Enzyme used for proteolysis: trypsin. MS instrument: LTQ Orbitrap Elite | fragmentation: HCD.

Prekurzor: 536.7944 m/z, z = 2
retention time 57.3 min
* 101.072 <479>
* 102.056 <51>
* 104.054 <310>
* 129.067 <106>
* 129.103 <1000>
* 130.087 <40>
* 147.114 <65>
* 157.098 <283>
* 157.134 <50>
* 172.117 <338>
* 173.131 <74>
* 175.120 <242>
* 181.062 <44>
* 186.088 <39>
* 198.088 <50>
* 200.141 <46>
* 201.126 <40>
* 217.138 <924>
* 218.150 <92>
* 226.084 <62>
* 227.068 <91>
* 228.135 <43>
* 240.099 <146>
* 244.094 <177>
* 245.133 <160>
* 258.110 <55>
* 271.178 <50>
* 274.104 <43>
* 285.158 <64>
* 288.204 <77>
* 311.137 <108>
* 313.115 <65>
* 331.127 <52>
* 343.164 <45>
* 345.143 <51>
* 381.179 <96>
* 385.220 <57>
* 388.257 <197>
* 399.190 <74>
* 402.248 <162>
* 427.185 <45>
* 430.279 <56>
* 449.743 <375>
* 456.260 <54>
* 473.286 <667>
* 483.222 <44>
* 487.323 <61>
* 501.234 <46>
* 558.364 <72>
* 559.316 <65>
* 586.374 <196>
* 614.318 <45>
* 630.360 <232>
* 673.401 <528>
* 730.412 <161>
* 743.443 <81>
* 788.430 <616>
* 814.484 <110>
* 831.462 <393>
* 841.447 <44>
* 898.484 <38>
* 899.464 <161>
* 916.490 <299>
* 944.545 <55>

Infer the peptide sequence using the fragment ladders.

Precursor at m/z 536.7944 and 2+, hence neutral mass 1071.574 Da.

y series from the C-terminal end, starting value H2O + H+ (19.018):
y1 175.120: +156.102 = R
y2 288.204: +113.084 = L/I
y3 402.248: +114.044 = N
y4 473.286: +71.038 = A
y5 586.374: +113.088 = L/I
y6 673.401: +87.027 = S
y7 788.430: +115.029 = D
y8 916.490: +128.060 = Q
From the final y ion to the whole peptide (MH+): 156.09 = possibly R, or G + V (order not shown)

Reading the b ions from the N-terminus, with a proton (1.007) as the start:
b 157.098: +156.091 = possibly R, or G + V (order not shown)
b 285.158: +128.060 = Q

The steps fix (156.091 Da)QDSLANLR, where a mass stands for residues that they leave open. Each L may be isoleucine.

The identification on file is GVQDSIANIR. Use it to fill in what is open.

Gap 156.091 -> GV (156.090)
Its calculated mass is 1071.567 Da, and the precursor gives 1071.574.

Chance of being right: 99%
Assignments:
m/z 175.12: y1 +R
m/z 288.20: y2 +I
m/z 402.25: y3 +N
m/z 473.29: y4 +A
m/z 586.37: y5 +I
m/z 673.40: y6 +S
m/z 788.43: y7 +D
m/z 916.49: y8 +Q
m/z 157.10: b2 +GV
m/z 285.16: b3 +Q
m/z 271.18: y2-NH3
m/z 385.22: y3-NH3
m/z 456.26: y4-NH3
m/z 898.48: y8-H2O
m/z 899.46: y8-NH3
m/z 449.74: y8-H2O++
m/z 129.10: a2
m/z 173.13: int. SI-CO
m/z 186.09: int. AN
m/z 200.14: int. VQ-CO
m/z 201.13: int. SI
m/z 228.14: int. VQ
m/z 244.09: int. QD
m/z 313.12: int. QDS-H2O
m/z 331.13: int. QDS
m/z 343.16: int. VQD
m/z 101.07: Imm-Q